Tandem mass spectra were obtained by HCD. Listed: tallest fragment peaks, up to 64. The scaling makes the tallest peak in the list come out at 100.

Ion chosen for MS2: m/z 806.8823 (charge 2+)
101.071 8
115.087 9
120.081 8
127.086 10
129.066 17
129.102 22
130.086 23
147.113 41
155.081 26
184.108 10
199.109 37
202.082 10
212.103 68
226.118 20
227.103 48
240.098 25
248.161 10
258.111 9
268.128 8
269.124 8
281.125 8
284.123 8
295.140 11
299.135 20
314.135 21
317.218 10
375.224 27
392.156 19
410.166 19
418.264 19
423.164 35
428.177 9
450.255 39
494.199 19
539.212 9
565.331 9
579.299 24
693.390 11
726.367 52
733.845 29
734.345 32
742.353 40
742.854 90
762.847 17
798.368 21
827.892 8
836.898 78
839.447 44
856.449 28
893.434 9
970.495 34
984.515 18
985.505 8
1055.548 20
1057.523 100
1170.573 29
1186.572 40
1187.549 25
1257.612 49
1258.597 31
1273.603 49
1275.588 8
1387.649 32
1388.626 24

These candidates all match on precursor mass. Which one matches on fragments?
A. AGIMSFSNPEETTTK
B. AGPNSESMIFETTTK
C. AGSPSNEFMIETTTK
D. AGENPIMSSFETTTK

(B)

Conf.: secure
Interpreted peaks: a2 (101.071), imm F (120.081), GP-CO internal (127.086), b2 (129.066), y1-H2O (129.102), y1-NH3 (130.086), y1 (147.113), GP internal (155.081), PN-CO internal (184.108), NS internal (202.082), PN internal (212.103), b3 (226.118), y2 (248.161), GPN internal (269.124), PNS-H2O internal (281.125), PNS internal (299.135), b5-NH3 (410.166), PNSE internal (428.177), y4 (450.255), b6-NH3 (539.212), y5 (579.299), y6 (726.367), y13-H2O 2+ (733.845), y13-NH3 2+ (734.345), y13 2+ (742.854), y14-NH3 2+ (762.847), parent-NH3 2+ (798.368), y7 (839.447), y8 (970.495), y9 (1057.523), y10 (1186.572), y11 (1273.603), y12 (1387.649)